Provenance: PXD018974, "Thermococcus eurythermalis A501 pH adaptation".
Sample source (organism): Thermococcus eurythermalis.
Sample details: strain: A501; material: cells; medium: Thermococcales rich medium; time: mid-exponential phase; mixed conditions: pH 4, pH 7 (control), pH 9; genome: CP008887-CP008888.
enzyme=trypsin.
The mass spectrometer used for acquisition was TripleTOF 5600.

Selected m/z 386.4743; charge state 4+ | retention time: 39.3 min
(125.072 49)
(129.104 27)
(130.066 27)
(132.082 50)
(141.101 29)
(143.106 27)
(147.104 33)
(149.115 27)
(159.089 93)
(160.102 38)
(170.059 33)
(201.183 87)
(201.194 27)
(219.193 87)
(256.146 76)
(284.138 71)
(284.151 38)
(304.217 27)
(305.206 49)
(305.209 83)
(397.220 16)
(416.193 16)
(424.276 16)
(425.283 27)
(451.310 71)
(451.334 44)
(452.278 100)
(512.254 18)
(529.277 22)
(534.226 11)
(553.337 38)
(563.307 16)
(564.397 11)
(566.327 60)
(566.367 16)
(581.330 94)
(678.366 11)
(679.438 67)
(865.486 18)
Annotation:
y1 +K[iTRAQ8plex] 451.310
y2 +D 566.327
y3 +L 679.438
y4 +W 865.486
b1 +[iTRAQ8plex]-F 452.278
b2 +E 581.330
b3 +P 678.366
b2-H2O 563.307
a1 424.276
a2 553.337
int PWL 397.220
immonium W 159.089
cleaved tag 305.209
Putative peptide: [iTRAQ8plex]-FEPWLDK[iTRAQ8plex] (very high)
PTMs: an iTRAQ 8-plex tag on the N-terminus and an iTRAQ 8-plex tag on K7; Theoretical neutral mass: 1541.8703 Da; Explained intensity: 41%; Bond coverage: 6 of 6; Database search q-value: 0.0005; Source protein: Metal-dependent carboxypeptidase (TEU_02665, A0A097QS83); Position in protein: 131-137; Protein's organism: Thermococcus eurythermalis; Neutral mass: 1541.868 Da; Order taken from the database: none